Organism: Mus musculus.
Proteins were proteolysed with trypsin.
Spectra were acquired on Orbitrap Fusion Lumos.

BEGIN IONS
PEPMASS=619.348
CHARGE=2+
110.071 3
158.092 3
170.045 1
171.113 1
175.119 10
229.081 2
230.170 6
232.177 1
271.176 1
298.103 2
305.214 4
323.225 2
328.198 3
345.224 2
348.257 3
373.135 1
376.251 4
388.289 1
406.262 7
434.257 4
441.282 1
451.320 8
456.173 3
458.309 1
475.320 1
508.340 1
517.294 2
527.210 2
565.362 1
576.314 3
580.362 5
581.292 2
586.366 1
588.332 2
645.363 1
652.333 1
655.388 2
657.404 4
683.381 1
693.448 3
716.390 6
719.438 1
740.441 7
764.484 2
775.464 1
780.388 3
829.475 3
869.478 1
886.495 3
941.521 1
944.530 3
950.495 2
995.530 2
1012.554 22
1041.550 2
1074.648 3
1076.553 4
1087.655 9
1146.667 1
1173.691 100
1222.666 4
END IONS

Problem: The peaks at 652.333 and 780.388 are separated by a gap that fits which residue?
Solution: Taking the difference yields 128.055, in agreement with glutamine (Q), residue mass 128.059.

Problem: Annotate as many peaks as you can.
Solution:
ion	m/z
y1	175.12
y7-CH4SO	740.44
a1	406.26
b4-CH4SO	716.39
b1	434.26
cleaved tag	305.21
y6	657.40
b6-CH4SO	886.50
b4	780.39
y3-NH3	328.20
y1-NH3	158.09
b5-CH4SO	829.48
b2	581.29
b3-CH4SO	588.33
b2-CH4SO	517.29
b6	950.50
y3	345.22
y4	458.31
y5	586.37
y4-NH3	441.28
y2-NH3	271.18
b3	652.33

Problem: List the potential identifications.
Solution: [TMTpro]-EM[Oxidation]AQIGLR
How sure: almost certain
Runners-up: none found

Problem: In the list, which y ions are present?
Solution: y1, y3, y4, y5 and y6.

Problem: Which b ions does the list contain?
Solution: b1, b2, b3, b4 and b6.

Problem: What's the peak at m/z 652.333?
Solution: That peak, m/z 652.333, is b3: the first 3 residues (EMA), charge 1+.